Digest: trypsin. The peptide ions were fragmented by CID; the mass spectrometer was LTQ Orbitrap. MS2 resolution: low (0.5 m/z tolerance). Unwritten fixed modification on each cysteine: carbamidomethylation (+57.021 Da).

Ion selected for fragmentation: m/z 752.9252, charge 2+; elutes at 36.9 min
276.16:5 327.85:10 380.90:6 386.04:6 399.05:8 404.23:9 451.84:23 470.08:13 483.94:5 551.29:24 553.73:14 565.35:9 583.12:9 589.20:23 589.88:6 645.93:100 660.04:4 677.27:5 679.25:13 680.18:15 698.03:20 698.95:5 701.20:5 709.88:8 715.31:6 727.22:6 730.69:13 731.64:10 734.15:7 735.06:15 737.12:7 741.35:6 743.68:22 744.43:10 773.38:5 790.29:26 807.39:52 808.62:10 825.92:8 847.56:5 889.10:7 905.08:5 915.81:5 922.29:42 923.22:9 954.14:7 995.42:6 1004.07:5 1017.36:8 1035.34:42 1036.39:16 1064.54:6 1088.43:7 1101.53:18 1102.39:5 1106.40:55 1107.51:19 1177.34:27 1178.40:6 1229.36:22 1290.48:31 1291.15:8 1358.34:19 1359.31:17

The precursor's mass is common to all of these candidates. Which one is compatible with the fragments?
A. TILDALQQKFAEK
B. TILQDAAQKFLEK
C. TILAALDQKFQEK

Option: C; peptide: TILAALDQKFQEK. Totals of matched b and y ions: 9 for A, 9 for B and 23 for C.

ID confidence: 99%
Annotated peaks:
276.16: y_2
327.85: b_3
380.90: b_4-H2O
386.04: y_3-H2O
399.05: b_4
404.23: y_6 2+ or y_3
470.08: b_5
551.29: y_4 or b_10 2+
553.73: y_9 2+
583.12: b_6
589.20: y_10 2+
645.93: y_11 2+
679.25: y_5
680.18: b_7-H2O
698.03: b_7
698.95: b_7 M+1
743.68: precursor-H2O 2+
790.29: y_6-NH3
807.39: y_6
922.29: y_7
923.22: y_7 M+1
1017.36: y_8-H2O
1035.34: y_8
1036.39: y_8 M+1
1088.43: y_9-H2O
1101.53: b_10
1102.39: b_10 M+1
1106.40: y_9
1107.51: y_9 M+1
1177.34: y_10
1178.40: y_10 M+1
1229.36: b_11
1290.48: y_11
1358.34: b_12
1359.31: b_12 M+1